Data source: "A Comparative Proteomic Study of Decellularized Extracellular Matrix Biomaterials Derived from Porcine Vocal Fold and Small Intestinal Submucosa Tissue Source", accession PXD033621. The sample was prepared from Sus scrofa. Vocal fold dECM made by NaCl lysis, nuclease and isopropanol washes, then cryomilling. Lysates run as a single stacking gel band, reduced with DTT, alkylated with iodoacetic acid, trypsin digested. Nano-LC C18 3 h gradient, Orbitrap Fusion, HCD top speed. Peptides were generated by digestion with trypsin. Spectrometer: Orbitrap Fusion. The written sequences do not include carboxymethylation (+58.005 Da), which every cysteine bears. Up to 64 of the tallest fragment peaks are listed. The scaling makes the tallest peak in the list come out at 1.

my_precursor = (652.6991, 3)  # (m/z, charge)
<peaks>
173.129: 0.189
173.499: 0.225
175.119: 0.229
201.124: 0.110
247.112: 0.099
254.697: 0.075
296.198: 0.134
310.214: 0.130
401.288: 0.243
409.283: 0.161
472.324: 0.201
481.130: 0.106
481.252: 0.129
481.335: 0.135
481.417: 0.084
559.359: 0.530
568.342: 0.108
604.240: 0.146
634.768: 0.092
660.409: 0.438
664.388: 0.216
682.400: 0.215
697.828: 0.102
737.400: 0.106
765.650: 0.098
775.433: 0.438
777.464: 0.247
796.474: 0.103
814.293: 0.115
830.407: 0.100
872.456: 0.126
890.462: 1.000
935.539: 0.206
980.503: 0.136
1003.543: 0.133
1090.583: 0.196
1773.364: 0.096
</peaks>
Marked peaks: 890.462 y8, 559.359 y5, 660.409 y6, 775.433 y7, 777.464 b7-18, 401.288 y3, 175.119 y1, 664.388 b6-18, 682.400 b6, 935.539 b9-18, 472.324 y4, 1090.583 y10, 173.129 int. SI-28, 409.283 b4, 296.198 int. PVV, 1003.543 y9, 310.214 b3, 872.456 y8-18, 201.124 int. SI
Leading candidate: LPVVWSIASLDDTSALLR
Confidence: 0.99
Molecular formula: C89H146N22O27; Theoretical neutral mass: 1955.0728 Da; Error: +1.4 ppm; Backbone bonds with an ion: 12 of 17; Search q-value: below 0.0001; Measured neutral mass: 1955.075 Da; Order taken from the database: L1-V3, W5-S6, I7-A8